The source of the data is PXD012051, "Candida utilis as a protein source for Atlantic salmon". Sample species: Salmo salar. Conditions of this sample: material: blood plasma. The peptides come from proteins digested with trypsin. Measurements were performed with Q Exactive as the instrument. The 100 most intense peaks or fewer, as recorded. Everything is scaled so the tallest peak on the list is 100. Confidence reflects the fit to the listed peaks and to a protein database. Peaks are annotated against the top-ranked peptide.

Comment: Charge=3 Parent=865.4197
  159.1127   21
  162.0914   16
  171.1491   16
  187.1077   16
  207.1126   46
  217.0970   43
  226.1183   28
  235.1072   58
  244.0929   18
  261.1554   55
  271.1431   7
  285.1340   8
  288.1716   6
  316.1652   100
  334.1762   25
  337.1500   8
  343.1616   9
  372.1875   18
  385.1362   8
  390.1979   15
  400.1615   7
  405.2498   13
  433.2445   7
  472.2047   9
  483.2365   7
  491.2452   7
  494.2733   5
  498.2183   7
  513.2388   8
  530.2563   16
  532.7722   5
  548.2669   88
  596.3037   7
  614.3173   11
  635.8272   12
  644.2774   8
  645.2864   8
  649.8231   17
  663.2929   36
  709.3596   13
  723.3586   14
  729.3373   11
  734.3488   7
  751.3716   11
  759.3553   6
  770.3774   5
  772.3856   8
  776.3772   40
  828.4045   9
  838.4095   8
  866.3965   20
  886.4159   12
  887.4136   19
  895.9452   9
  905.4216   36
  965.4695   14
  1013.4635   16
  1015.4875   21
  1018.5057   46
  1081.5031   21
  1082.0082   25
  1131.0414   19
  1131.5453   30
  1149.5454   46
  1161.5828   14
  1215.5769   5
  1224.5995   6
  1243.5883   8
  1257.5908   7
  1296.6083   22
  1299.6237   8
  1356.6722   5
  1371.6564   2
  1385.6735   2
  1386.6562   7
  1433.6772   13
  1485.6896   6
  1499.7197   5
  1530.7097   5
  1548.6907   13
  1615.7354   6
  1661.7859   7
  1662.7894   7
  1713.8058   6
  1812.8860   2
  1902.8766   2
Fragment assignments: int(SV-CO) at 159.1127, int(SV) at 187.1077, a2 at 207.1126, b2-H2O at 217.0970, b2 at 235.1072, int(DQ) at 244.0929, y2 at 261.1554, int(HF) at 285.1340, b3-H2O at 316.1652, b3 at 334.1762, int(VDQ) at 343.1616, y3-H2O at 372.1875, y3 at 390.1979, int(DHF) at 400.1615, a4 at 405.2498, b4 at 433.2445, int(VDQE) at 472.2047, y4 at 491.2452, int(KIDH) at 494.2733, b5-H2O at 530.2563, b5 at 548.2669, y6-H2O at 645.2864, b11++ at 649.8231, y6 at 663.2929, b12++ at 723.3586, y7-NH3 at 759.3553, y7 at 776.3772, y8-H2O at 887.4136, y8 at 905.4216, b17-NH3++ at 1015.4875, y9 at 1018.5057, y18++ at 1081.5031, y18++ 13C at 1082.0082, y19++ at 1131.0414, y10-H2O at 1131.5453, y10 at 1149.5454, b10 at 1161.5828, b21-H2O++ at 1215.5769, y11 at 1296.6083, y12 at 1433.6772, y13 at 1548.6907, y14 at 1661.7859, y14 13C at 1662.7894
Candidate peptides:
#1 FSVVDQEKIDHFMLELDGTENK | confident, 99%
Mods: none; Molecular formula: C114H176N28O39S; Mass error: +0.1 ppm; Backbone bonds with an ion: 16 of 21; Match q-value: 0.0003; Measured neutral mass: 2593.237 Da